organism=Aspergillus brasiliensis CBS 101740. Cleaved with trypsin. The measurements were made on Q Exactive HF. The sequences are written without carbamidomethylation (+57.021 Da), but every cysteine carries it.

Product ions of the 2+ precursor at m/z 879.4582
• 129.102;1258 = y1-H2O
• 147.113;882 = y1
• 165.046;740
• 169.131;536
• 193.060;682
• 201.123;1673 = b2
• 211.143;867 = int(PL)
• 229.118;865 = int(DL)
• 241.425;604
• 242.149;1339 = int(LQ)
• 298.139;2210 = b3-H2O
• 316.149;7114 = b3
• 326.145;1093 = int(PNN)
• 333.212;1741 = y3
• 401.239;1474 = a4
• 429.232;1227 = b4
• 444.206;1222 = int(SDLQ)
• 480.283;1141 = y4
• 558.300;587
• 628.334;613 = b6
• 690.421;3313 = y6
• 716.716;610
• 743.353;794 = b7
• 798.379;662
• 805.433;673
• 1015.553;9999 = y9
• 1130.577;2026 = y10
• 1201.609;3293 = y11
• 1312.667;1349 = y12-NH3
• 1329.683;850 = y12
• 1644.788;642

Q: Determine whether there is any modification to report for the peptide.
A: None.

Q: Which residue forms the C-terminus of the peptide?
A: K = lysine.

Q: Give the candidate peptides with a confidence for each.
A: LSDLQADPNNPLFSVK
How sure: very strong

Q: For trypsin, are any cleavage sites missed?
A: No missed sites.